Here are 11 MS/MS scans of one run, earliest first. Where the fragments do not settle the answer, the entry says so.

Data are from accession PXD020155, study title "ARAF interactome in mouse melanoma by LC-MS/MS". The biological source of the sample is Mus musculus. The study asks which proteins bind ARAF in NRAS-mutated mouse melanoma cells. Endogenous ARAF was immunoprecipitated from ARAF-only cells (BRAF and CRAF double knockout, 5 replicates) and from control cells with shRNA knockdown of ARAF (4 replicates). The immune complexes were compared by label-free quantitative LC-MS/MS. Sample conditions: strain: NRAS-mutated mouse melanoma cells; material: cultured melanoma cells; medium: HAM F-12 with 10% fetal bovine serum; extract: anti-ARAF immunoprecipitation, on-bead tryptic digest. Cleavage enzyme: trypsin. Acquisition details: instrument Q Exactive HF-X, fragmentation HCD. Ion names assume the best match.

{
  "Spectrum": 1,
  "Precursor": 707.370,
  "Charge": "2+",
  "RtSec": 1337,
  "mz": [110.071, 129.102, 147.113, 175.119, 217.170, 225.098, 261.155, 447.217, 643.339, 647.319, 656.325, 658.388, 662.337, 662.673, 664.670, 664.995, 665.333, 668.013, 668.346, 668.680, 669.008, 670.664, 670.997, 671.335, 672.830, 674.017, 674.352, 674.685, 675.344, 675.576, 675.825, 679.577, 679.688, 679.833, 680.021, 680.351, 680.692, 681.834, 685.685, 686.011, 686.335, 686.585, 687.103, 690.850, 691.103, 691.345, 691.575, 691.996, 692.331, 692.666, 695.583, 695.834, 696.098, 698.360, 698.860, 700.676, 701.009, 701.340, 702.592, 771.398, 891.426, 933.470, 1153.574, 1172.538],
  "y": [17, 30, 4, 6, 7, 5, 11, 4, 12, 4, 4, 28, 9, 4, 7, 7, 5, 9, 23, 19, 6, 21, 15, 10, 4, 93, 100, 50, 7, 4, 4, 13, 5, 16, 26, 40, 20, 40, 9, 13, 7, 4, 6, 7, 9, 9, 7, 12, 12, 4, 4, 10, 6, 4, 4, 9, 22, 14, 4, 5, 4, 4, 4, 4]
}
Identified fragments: nothing assigned
Peptide call: unidentified

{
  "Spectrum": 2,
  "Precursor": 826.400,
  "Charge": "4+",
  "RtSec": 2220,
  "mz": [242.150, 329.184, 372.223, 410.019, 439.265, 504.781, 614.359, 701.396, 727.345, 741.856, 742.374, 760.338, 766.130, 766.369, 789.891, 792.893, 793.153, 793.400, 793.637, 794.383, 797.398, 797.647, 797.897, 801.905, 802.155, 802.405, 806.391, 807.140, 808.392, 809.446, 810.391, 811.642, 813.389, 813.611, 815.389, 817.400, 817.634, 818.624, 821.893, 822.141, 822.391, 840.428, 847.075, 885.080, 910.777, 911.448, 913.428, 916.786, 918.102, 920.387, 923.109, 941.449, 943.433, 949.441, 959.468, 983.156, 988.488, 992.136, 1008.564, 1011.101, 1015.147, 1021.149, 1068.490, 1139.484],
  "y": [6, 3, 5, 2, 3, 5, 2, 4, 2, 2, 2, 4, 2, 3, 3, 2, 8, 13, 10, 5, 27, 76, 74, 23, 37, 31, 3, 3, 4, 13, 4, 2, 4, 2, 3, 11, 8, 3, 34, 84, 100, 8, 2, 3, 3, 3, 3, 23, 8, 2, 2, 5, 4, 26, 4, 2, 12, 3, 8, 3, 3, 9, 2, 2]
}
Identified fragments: 614.36: y_5, 701.40: y_6, 1008.56: y_9, 504.78: y_9(2+), 840.43: y_15(2+), 941.45: y_17(2+), 949.44: y_25(3+), 992.14: y_26(3+), 1021.15: y_27(3+), 794.38: y_28(4+), 242.15: b_2, 329.18: b_3, 727.35: b_19(3+), 822.39: b_22(3+), 439.27: b_4-18, 1139.48: b_20-17(2+), 801.91: precursor-98(4+), 821.89: precursor-18(4+), 822.14: precursor-17(4+), 802.16: precursor-98(4+) iso1, 802.41: precursor-98(4+) iso2
Peptide call: QLSKPLSERTNS[+79.9663]SDSERSPDLGHSTQIPR
Certainty: 30%
Runners-up: QLSKPLS[+79.9663]ERTNSSDSERSPDLGHSTQIPR (25%); QLS[+79.9663]KPLSERTNSSDSERSPDLGHSTQIPR (15%); QLSKPLSERT[+79.9663]NSSDSERSPDLGHSTQIPR (10%)
Same sequence; the site is what is uncertain.

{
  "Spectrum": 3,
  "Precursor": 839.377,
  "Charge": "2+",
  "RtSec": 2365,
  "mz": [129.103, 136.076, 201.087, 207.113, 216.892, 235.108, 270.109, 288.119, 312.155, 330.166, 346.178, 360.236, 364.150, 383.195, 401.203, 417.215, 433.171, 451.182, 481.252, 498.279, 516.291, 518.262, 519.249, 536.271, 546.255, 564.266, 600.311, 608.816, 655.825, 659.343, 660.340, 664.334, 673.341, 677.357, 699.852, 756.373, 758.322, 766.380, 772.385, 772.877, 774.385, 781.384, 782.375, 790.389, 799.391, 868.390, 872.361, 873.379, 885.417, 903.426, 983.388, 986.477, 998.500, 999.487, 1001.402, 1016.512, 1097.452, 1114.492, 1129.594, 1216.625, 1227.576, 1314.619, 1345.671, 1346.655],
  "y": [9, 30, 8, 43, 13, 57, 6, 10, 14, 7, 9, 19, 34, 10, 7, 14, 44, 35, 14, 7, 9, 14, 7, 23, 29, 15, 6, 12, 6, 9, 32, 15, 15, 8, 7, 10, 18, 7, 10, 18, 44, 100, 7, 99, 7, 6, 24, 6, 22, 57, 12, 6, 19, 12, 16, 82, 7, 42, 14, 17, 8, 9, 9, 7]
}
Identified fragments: 360.24: y_3, 758.32: y_7, 872.36: y_8, 1001.40: y_9, 1114.49: y_10, 1227.58: y_11, 1314.62: y_12, 235.11: b_2, 364.15: b_3, 451.18: b_4, 564.27: b_5, 677.36: b_6, 129.10: y_1-18, 516.29: y_5-98, 660.34: y_7-98, 774.39: y_8-98, 983.39: y_9-18, 1016.51: y_10-98, 1097.45: y_10-17, 1129.59: y_11-98, 1216.63: y_12-98, 608.82: y_12-98(2+), 1345.67: y_13-98, 673.34: y_13-98(2+), 433.17: b_4-18, 546.26: b_5-18, 659.34: b_6-18, 207.11: a_2, 536.27: a_5, 790.39: precursor-98(2+), 201.09: AE internal, 270.11: AES-18 internal, 288.12: AES internal, 312.16: ESI-18 internal, 330.17: ESI internal, 401.20: AESI internal, 136.08: immonium Y
Peptide call: YAESILENGSSS[+79.9663]GRK
Certainty: 70%
Runners-up: YAESILENGSS[+79.9663]SGRK (25%)
Same sequence; the site is what is uncertain.
Taxon: Mus musculus

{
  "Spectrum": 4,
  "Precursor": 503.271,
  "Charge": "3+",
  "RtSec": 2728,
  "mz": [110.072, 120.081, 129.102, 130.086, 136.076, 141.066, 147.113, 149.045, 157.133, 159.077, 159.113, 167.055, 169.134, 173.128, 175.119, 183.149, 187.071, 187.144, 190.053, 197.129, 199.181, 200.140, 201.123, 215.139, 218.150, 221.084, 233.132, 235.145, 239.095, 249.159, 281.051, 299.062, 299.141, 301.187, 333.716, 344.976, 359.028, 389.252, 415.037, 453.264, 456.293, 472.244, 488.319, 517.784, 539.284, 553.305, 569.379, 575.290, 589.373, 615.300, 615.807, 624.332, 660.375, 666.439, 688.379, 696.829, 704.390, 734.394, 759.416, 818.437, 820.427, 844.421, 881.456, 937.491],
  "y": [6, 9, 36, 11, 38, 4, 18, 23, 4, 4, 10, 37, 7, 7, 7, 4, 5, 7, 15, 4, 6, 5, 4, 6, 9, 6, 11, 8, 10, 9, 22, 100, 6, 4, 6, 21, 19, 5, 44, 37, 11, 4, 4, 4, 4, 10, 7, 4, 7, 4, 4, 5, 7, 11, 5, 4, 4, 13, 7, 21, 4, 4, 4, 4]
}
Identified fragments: nothing assigned
Peptide call: not identified

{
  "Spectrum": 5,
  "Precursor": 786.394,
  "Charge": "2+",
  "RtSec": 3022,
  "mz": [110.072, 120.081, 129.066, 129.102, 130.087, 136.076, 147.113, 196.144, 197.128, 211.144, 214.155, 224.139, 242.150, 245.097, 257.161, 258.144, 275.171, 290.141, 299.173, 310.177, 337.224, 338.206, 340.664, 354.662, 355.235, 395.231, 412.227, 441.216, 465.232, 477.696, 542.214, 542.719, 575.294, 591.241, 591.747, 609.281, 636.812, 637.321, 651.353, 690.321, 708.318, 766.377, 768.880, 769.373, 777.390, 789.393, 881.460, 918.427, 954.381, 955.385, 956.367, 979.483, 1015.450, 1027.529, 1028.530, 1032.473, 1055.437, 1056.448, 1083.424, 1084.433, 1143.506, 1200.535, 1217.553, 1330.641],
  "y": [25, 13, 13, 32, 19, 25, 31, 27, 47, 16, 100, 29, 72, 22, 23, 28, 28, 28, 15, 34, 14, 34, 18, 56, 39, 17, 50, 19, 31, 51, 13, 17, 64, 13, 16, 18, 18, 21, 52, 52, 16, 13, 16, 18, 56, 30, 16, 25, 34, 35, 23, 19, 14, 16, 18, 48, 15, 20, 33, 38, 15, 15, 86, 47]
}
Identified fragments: 147.11: y_1, 275.17: y_2, 412.23: y_3, 575.29: y_4, 690.32: y_5, 789.39: y_6, 918.43: y_7, 1032.47: y_8, 1217.55: y_10, 609.28: y_10(2+), 1330.64: y_11, 242.15: b_2, 355.24: b_3, 129.10: y_1-18, 130.09: y_1-17, 257.16: y_2-18, 258.14: y_2-17, 1015.45: y_8-17, 1143.51: y_9-17, 1200.54: y_10-17, 224.14: b_2-18, 337.22: b_3-18, 338.21: b_3-17, 395.23: b_4-17, 766.38: b_7-17, 979.48: b_9-18, 214.16: a_2, 777.39: precursor-18(2+), 299.17: LGQ internal, 110.07: immonium H, 136.08: immonium Y
Peptide call: QLLGQNEVDYHQK
Certainty: 99%
Modified residues: none | Formula: C68H106N20O23 | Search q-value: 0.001 | Taxon: Mus musculus | Cleavage: one end was not made by the enzyme

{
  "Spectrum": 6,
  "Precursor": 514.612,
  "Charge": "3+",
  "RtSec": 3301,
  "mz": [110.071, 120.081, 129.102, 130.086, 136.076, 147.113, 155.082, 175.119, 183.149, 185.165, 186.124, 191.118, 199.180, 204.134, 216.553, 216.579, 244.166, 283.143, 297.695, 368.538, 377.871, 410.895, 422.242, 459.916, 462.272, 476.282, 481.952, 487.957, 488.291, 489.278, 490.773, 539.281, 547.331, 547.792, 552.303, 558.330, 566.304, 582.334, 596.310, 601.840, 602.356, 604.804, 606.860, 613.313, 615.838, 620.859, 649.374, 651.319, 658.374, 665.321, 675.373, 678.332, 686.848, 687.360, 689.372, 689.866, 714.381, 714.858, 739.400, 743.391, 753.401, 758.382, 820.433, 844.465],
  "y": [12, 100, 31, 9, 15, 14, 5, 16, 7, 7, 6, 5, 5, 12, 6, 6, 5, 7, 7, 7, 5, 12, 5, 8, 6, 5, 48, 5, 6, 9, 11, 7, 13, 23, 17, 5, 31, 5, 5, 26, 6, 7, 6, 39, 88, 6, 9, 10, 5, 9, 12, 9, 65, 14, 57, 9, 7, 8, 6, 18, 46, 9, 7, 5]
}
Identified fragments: 147.11: y_1, 204.13: y_2, 714.86: y_12(2+), 596.31: b_10(2+), 129.10: y_1-18, 130.09: y_1-17, 186.12: y_2-18, 297.70: b_5-98(2+), 462.27: b_8-98(2+), 547.33: b_10-98(2+), 620.86: b_11-98(2+), 649.37: b_12-98(2+), 481.95: precursor-98(3+), 120.08: immonium F
Peptide call: LRRVS[+79.9663]LSEIGFGK
Certainty: 70%
Runners-up: LRRVSLS[+79.9663]EIGFGK (20%)
Same sequence; the site is what is uncertain.
Taxon: Mus musculus

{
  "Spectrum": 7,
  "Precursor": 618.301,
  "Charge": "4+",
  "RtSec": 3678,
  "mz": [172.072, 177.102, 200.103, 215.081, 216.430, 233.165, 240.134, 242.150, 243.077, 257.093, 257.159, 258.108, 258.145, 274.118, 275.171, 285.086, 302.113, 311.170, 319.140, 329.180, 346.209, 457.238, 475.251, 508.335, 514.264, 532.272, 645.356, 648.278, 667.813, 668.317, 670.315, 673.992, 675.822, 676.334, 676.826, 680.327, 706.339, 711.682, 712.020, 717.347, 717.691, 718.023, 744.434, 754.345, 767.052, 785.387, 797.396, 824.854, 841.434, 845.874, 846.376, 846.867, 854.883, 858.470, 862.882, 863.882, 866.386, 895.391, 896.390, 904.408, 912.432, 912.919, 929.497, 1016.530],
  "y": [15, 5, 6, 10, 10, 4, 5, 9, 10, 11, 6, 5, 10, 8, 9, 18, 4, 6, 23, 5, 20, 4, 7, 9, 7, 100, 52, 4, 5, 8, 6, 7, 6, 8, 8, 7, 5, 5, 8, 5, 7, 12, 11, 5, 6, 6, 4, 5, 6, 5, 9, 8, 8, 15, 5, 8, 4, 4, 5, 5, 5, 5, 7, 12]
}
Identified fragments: 275.17: y_2, 346.21: y_3, 475.25: y_4, 532.27: y_5, 645.36: y_6, 744.43: y_7, 858.47: y_8, 929.50: y_9, 1016.53: y_10, 912.43: y_17(2+), 680.33: y_19(3+), 718.02: y_20(3+), 767.05: y_21(3+), 172.07: b_2, 319.14: b_3, 863.88: b_16(2+), 257.16: y_2-18, 258.15: y_2-17, 329.18: y_3-17, 457.24: y_4-18, 514.26: y_5-18, 841.43: y_8-17, 302.11: b_3-17, 854.88: b_16-18(2+), 904.41: b_17-18(2+), 200.10: AQ internal, 242.15: IQ internal, 258.11: GEA internal
Peptide call: NGFIQSLKDDPSQSANVLGEAQK + an aluminium ion in place of three protons (+23.958 Da) (site open)
Certainty: 90%
Taxon: Staphylococcus aureus

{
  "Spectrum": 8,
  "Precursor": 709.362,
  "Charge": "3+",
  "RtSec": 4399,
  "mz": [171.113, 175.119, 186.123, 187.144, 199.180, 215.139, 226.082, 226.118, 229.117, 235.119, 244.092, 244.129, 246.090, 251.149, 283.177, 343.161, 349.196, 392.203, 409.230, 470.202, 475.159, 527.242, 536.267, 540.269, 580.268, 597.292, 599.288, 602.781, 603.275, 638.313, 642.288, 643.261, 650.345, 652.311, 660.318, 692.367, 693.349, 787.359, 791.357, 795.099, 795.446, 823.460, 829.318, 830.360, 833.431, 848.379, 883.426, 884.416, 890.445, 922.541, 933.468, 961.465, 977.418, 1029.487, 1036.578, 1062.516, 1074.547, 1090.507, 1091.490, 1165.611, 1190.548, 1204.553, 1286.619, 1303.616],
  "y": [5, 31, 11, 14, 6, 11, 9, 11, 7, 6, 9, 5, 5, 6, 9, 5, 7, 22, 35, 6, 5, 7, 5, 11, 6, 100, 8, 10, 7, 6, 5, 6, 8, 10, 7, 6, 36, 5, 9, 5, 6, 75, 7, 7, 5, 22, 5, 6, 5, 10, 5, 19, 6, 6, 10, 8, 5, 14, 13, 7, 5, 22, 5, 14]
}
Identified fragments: 175.12: y_1, 409.23: y_3, 540.27: y_4, 597.29: y_5, 823.46: y_7, 1036.58: y_9, 1165.61: y_10, 229.12: b_2, 660.32: b_6, 791.36: b_7, 848.38: b_8, 961.47: b_9, 1090.51: b_10, 1204.55: b_11, 602.78: b_11(2+), 1303.62: b_12, 652.31: b_12(2+), 392.20: y_3-17, 580.27: y_5-17, 693.35: y_6-17, 933.47: a_9, 1062.52: a_10, 171.11: GI internal, 226.08: EN-18 internal, 235.12: PH internal, 244.09: EN internal, 244.13: DK internal, 343.16: ENV internal
Peptide call: IDKSSEMGIENVILGMPHR
Certainty: 99%
Modified residues: none | Formula: C90H152N26O29S2 | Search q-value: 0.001 | Taxon: Mus musculus | Cleavage: one end was not made by the enzyme

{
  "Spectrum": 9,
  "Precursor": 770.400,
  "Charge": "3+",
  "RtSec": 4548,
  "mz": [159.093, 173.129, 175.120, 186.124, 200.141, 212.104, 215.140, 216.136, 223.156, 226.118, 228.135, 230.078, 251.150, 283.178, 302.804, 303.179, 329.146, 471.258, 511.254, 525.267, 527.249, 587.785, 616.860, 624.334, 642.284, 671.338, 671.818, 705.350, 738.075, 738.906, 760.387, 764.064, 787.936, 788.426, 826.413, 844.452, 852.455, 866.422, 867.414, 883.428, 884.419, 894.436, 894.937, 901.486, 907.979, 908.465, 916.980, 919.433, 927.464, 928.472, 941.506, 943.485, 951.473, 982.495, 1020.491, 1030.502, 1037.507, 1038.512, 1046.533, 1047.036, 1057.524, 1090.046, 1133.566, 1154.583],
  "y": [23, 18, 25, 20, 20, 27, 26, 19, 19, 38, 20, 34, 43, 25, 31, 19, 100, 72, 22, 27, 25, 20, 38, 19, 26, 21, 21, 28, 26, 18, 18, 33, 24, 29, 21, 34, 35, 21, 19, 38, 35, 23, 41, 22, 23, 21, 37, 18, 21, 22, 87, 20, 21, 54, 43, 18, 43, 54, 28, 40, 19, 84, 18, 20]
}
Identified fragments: 175.12: y_1, 616.86: y_10(2+), 787.94: y_13(2+), 852.46: y_14(2+), 916.98: y_15(2+), 982.50: y_16(2+), 1046.53: y_17(2+), 1090.05: y_18(2+), 216.14: b_2, 1038.51: b_17(2+), 907.98: y_15-18(2+), 908.47: y_15-17(2+), 1037.51: y_17-18(2+), 764.06: precursor-17(3+), 1047.04: y_17(2+) iso1
Peptide call: KSQMEEVQDELFQRLTIGR isolated at M+2
Certainty: 99%
Modified residues: none | Formula: C98H163N29O33S | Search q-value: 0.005 | Taxon: Mus musculus

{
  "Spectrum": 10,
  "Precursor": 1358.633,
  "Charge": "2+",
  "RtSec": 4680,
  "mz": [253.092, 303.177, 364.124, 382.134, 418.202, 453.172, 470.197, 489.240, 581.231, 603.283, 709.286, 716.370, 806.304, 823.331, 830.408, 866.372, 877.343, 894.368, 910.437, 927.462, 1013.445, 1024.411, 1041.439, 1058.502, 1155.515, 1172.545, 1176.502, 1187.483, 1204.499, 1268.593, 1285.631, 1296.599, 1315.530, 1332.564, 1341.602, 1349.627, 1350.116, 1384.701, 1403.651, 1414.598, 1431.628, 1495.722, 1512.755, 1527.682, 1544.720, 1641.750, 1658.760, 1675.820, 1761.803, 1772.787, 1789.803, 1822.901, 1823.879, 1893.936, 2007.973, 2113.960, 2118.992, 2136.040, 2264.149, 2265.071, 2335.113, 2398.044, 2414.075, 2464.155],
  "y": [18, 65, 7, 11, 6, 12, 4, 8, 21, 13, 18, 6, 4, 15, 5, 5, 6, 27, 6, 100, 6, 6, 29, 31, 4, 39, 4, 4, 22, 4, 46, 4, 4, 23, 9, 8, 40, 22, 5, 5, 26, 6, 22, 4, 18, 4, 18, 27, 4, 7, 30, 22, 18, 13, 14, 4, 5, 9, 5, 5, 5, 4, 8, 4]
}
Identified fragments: 910.44: y_7, 1285.63: y_10, 1384.70: y_11, 2007.97: y_16, 2136.04: y_17, 1544.72: b_13, 1658.76: b_14, 1268.59: y_10-17, 2118.99: y_17-17, 1527.68: b_13-17, 1641.75: b_14-17, 1349.63: precursor-17(2+)
Peptide call: YSETVKEIM[+15.9949]SFVNNFNHHFIDK isolated at M+1
Certainty: 35%

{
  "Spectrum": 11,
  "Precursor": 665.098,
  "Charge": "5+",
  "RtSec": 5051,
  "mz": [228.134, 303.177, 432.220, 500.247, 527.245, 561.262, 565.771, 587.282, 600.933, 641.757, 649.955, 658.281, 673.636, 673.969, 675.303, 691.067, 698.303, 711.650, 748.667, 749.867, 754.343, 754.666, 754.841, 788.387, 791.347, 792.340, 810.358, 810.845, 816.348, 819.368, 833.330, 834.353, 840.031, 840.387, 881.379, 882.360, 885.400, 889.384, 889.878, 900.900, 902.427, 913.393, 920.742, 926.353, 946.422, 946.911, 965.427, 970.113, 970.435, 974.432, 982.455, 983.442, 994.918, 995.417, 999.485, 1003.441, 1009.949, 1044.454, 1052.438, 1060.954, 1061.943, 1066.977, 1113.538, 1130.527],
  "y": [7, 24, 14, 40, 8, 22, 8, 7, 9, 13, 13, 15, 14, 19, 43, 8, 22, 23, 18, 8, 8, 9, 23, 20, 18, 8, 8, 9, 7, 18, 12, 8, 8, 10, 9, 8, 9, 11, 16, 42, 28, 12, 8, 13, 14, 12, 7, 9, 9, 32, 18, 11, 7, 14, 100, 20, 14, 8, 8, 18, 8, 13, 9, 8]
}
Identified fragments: nothing assigned
Peptide call: none found